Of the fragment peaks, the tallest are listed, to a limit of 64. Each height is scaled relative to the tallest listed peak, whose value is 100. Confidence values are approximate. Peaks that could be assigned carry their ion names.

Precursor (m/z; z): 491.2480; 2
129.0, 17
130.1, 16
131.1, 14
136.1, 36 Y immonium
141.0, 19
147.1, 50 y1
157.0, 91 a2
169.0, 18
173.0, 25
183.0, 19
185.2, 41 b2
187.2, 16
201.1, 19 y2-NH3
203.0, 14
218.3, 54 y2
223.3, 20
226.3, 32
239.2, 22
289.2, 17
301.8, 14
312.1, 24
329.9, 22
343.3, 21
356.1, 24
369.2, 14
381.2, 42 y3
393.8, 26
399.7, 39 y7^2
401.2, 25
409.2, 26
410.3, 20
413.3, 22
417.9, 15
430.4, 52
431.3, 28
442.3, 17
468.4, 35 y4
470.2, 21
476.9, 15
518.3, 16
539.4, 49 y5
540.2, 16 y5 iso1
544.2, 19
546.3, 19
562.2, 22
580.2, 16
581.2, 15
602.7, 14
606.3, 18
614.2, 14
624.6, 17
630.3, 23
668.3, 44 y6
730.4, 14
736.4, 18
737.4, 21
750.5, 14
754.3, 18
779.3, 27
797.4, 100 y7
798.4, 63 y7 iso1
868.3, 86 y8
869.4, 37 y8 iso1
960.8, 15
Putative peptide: LAEEASYAK
Match confidence: 99%
Elemental formula: C43H68N10O16
Theoretical neutral mass: 980.4815 Da
Intensity explained: 46%
Cleavages seen: 8 of 8

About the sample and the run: The specimen is from Arabidopsis thaliana. Protease: trypsin. Data acquired on Orbitrap Fusion. MS2 resolution: low (0.5 m/z tolerance).